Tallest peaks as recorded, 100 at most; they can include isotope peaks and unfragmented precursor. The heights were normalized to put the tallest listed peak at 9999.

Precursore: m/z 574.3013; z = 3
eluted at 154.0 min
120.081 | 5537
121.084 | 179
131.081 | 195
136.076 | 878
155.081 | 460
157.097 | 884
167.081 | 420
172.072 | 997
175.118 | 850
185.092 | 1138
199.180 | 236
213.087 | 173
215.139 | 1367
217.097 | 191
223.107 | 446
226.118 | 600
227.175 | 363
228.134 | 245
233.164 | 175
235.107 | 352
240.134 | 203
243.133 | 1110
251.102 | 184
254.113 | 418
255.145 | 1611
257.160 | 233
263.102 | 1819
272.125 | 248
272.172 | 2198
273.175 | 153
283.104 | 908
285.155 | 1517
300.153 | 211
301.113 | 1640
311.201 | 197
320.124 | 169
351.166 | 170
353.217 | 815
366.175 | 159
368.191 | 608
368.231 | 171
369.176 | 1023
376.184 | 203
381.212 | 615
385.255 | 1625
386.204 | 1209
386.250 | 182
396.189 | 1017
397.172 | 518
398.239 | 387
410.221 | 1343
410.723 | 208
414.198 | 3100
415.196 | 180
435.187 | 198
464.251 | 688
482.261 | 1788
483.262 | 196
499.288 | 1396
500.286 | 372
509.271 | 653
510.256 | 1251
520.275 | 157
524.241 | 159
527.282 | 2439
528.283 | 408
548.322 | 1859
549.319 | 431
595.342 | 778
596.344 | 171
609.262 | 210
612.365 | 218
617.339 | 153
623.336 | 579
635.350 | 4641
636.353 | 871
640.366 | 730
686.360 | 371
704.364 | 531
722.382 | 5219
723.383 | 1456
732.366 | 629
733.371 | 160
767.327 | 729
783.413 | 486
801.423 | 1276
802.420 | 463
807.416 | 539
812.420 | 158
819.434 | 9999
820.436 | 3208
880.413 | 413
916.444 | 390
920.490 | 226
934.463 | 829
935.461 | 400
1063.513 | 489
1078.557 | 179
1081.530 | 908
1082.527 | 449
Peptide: IEGNLIFDPSSYLPR [near certain]
Modified residues: none | Formula: C79H121N19O24 | Explained intensity: 83% | Stretches of unproven order: I1-E2
Fragment annotation: Imm-F = 120.08 | Imm-F isotope = 121.08 | Imm-Y = 136.08 | int(PS-CO) = 157.10 | int(PS-H2O) = 167.08 | int(GN) = 172.07 | y(1) = 175.12 | int(PS) = 185.09 | int(LI-CO) = 199.18 | int(DP) = 213.09 | a(2) = 215.14 | int(SY-CO) = 223.11 | int(LI) = 227.18 | int(NL) = 228.13 | int(FD-CO) = 235.11 | b(2) = 243.13 | int(SY) = 251.10 | int(PSS-H2O) = 254.11 | y(2)-NH3 = 255.15 | int(FD) = 263.10 | int(PSS) = 272.13 | y(2) = 272.17 | y(2) isotope = 273.18 | int(EGN-H2O) = 283.10 | int(GNL) = 285.16 | b(3) = 300.15 | int(EGN) = 301.11 | y(3)-NH3 = 368.23 | int(IFD) = 376.18 | y(3) = 385.26 | a(4) = 386.20 | b(4)-H2O = 396.19 | b(4)-NH3 = 397.17 | int(GNLI) = 398.24 | y(7)++ = 410.22 | y(7)++ isotope = 410.72 | b(4) = 414.20 | int(PSSY) = 435.19 | a(5) = 499.29 | a(5) isotope = 500.29 | b(5)-H2O = 509.27 | b(5)-NH3 = 510.26 | b(5) = 527.28 | b(5) isotope = 528.28 | y(4) = 548.32 | y(5)-H2O = 617.34 | b(6)-NH3 = 623.34 | y(5) = 635.35 | y(5) isotope = 636.35 | b(6) = 640.37 | y(6) = 722.38 | y(6) isotope = 723.38 | y(7)-H2O = 801.42 | y(7)-H2O isotope = 802.42 | y(7) = 819.43 | y(7) isotope = 820.44 | y(8)-H2O = 916.44 | y(8) = 934.46 | y(8) isotope = 935.46 | y(9)-H2O = 1063.51 | y(9) = 1081.53 | y(9) isotope = 1082.53

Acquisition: Enzyme: trypsin. Note that the instrument was Q Exactive Plus.